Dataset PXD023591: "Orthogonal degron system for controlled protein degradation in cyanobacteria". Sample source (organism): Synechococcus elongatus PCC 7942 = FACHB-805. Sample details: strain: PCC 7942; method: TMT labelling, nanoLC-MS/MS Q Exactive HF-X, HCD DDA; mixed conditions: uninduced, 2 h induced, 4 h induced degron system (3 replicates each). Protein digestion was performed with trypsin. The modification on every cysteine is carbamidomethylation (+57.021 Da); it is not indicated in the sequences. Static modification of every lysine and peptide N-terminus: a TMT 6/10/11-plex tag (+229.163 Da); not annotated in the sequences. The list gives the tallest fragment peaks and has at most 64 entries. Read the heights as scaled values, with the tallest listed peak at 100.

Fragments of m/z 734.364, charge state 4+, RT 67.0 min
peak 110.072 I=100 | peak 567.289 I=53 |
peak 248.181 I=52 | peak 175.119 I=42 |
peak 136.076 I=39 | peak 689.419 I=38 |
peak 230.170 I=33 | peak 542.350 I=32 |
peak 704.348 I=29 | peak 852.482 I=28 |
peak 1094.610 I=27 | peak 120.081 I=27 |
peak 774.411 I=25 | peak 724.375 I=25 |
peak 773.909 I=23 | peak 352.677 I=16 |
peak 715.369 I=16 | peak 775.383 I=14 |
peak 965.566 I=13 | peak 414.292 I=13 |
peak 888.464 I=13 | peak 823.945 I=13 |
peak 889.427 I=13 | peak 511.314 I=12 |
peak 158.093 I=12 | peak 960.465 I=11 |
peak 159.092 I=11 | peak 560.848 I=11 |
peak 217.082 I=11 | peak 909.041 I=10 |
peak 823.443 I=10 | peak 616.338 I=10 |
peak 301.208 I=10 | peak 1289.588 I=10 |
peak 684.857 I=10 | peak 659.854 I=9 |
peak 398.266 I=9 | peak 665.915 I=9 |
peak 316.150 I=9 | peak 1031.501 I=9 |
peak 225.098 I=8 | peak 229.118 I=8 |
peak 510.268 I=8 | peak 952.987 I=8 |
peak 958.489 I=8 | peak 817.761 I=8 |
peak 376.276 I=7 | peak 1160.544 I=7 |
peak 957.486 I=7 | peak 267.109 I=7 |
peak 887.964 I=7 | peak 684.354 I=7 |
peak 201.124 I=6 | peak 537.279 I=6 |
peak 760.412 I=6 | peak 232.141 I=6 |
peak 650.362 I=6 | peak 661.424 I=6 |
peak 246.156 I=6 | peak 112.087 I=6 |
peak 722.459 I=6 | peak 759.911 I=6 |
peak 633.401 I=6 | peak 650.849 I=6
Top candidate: ALQFYLEHSEVVEEAANAHGSTFR - fairly confident
Mods: only the fixed ones; Calculated monoisotopic mass: 2933.4511 Da; Cleavages seen: 21 of 23; Order not shown by the fragments: S21-F23
Marked peaks: {"y1": 175.119, "y4": 510.268, "y5": 567.289, "y6": 704.348, "y6++": 352.677, "y7": 775.383, "y8": 889.427, "y9": 960.465, "y10": 1031.501, "y11": 1160.544, "y12": 1289.588, "b1": 301.208, "b2": 414.292, "b3": 542.350, "b4": 689.419, "b5": 852.482, "b6": 965.566, "b7": 1094.610, "b8++": 616.338, "b9++": 659.854, "b10++": 724.375, "b11++": 773.909, "b12++": 823.443, "b13++": 887.964, "y1-NH3": 158.093, "b9-H2O++": 650.849, "b10-H2O++": 715.369, "a4": 661.424, "internal-EV-CO": 201.124, "internal-SE": 217.082, "internal-HS": 225.098, "internal-EV": 229.118, "internal-EH": 267.109, "internal-SEV": 316.150, "immonium H": 110.072, "immonium R-NH3": 112.087, "immonium F": 120.081, "immonium Y": 136.076, "whole tag": 230.170, "b11++ iso1": 774.411, "b12++ iso1": 823.945, "b13++ iso1": 888.464}